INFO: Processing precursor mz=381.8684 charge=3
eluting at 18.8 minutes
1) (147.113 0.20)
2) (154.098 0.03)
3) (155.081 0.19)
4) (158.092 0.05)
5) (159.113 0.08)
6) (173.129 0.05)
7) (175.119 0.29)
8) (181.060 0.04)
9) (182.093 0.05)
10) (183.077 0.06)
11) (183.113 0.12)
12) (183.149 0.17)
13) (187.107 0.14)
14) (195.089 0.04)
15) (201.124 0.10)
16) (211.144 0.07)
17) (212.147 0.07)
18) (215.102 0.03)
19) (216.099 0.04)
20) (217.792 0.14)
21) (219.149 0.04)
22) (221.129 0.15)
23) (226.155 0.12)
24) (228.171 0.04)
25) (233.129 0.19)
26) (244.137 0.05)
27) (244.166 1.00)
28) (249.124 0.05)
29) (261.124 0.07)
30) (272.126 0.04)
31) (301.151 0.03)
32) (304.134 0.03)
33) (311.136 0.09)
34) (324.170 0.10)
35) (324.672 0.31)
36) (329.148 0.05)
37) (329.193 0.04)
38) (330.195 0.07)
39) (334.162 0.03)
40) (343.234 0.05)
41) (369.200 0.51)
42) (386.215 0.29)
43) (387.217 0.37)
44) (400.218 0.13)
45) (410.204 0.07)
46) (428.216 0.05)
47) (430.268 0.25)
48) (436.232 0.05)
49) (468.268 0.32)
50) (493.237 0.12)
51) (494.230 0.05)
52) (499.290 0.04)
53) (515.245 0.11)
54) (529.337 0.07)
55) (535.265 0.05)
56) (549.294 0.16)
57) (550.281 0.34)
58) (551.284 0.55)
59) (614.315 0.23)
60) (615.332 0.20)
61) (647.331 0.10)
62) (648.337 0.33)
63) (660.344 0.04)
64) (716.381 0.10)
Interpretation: QAEVTFVGHR
ID confidence: near certain
PTMs: none
Chemical formula: C50H78N16O15
Monoisotopic mass: 1142.5833 Da
Mass error: +0.1 ppm
Matched intensity: 22%
Bond coverage: 6 of 9
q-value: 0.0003
Source protein: Nidogen-1 (NID1, A6QNS6)
Position in protein: 516-525
Species: Bos taurus
Precursor neutral mass: 1142.583 Da
Residues the ladder does not order: Q1-E3, G8-H9
Peak identities:
1) (147.113 0.20) = ?
2) (154.098 0.03) = ?
3) (155.081 0.19) = ?
4) (158.092 0.05) = y1-NH3+
5) (159.113 0.08) = ?
6) (173.129 0.05) = ?
7) (175.119 0.29) = y1+
8) (181.060 0.04) = ?
9) (182.093 0.05) = b2-H2O+
10) (183.077 0.06) = b2-NH3+
11) (183.113 0.12) = ?
12) (183.149 0.17) = ?
13) (187.107 0.14) = ?
14) (195.089 0.04) = ?
15) (201.124 0.10) = ?
16) (211.144 0.07) = ?
17) (212.147 0.07) = ?
18) (215.102 0.03) = ?
19) (216.099 0.04) = ?
20) (217.792 0.14) = ?
21) (219.149 0.04) = ?
22) (221.129 0.15) = ?
23) (226.155 0.12) = ?
24) (228.171 0.04) = ?
25) (233.129 0.19) = ?
26) (244.137 0.05) = ?
27) (244.166 1.00) = ?
28) (249.124 0.05) = ?
29) (261.124 0.07) = ?
30) (272.126 0.04) = ?
31) (301.151 0.03) = a3+
32) (304.134 0.03) = ?
33) (311.136 0.09) = b3-H2O+
34) (324.170 0.10) = ?
35) (324.672 0.31) = ?
36) (329.148 0.05) = b3+
37) (329.193 0.04) = ?
38) (330.195 0.07) = ?
39) (334.162 0.03) = ?
40) (343.234 0.05) = ?
41) (369.200 0.51) = y3+
42) (386.215 0.29) = ?
43) (387.217 0.37) = ?
44) (400.218 0.13) = a4+
45) (410.204 0.07) = b4-H2O+
46) (428.216 0.05) = b4+
47) (430.268 0.25) = ?
48) (436.232 0.05) = ?
49) (468.268 0.32) = y4+
50) (493.237 0.12) = ?
51) (494.230 0.05) = ?
52) (499.290 0.04) = ?
53) (515.245 0.11) = ?
54) (529.337 0.07) = ?
55) (535.265 0.05) = ?
56) (549.294 0.16) = ?
57) (550.281 0.34) = ?
58) (551.284 0.55) = ?
59) (614.315 0.23) = ?
60) (615.332 0.20) = y5+
61) (647.331 0.10) = ?
62) (648.337 0.33) = ?
63) (660.344 0.04) = ?
64) (716.381 0.10) = y6+

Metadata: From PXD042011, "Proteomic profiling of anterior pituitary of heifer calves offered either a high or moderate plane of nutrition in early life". The sample was taken from Bos taurus. Frozen pituitary tissue was bead-homogenised and the protein extracted, then digested with the PreOmics iST kit. Label-free LC-MS/MS used an M-Class UPLC coupled to a Q Exactive HF-X in random order. Proteins were quantified with MaxQuant. The protease here was trypsin. Precursors were fragmented using HCD.